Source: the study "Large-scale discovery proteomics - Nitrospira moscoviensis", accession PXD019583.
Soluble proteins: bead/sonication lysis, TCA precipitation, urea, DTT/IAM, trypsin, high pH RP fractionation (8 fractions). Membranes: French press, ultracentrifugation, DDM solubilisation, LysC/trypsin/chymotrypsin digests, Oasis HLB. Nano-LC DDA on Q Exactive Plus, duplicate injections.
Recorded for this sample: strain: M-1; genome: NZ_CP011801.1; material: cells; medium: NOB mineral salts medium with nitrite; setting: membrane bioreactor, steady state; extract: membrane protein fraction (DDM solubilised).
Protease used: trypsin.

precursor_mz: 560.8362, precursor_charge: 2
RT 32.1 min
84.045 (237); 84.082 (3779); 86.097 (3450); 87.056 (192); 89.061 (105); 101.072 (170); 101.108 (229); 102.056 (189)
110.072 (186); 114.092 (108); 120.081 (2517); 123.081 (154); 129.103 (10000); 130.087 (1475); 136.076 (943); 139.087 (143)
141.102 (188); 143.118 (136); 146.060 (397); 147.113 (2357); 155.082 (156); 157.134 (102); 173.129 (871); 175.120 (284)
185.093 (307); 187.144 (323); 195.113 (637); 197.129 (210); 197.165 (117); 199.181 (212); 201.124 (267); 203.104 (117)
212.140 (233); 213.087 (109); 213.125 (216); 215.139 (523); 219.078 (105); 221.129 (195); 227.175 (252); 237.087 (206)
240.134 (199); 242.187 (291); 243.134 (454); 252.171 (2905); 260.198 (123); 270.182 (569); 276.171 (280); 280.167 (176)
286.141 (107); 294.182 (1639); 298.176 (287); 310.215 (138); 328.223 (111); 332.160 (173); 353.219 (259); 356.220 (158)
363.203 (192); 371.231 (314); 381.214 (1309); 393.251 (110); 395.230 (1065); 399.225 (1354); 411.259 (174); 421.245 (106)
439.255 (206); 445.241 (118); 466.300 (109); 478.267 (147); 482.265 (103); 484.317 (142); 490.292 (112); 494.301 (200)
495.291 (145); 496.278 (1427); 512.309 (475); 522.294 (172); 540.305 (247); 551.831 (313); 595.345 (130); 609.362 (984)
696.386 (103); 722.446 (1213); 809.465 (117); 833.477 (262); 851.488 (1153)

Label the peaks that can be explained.
y1-H2O (129.103); K-NH3 immonium (84.082); L/I immonium (86.097); b2-H2O (252.171); F immonium (120.081); y1 (147.113); y2 (294.182); y1-NH3 (130.087); y4 (496.278); b3 (399.225); b3-H2O (381.214); y6 (722.446); y7 (851.488); y3 (395.230); y5 (609.362); b2 (270.182); int. IT (215.139); b4 (512.309); int. EI (243.134); int. IT-CO (187.144); a3 (371.231); p-H2O++ (551.831); int. TT-H2O (185.093); a2 (242.187); y2-H2O (276.171); y7-H2O (833.477); int. II (227.175); E-H2O immonium (84.045); K immonium (101.108); int. II-CO (199.181); int. IT-H2O (197.129); b4-H2O (494.301); E immonium (102.056); int. EII (356.220); y4-H2O (478.267); a4 (484.317); int. IIT-H2O (310.215); int. TT (203.104); y8++ (490.292); int. IIT (328.223); a1 (114.092)

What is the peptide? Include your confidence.
[+27.9949]-LKEIITTFK [probable, 90%]

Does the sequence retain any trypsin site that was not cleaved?
1; cleavage was missed after K2.

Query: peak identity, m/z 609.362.
At m/z 609.362 the ion is y5, which denotes the last 5 residues (ITTFK), charge 1+.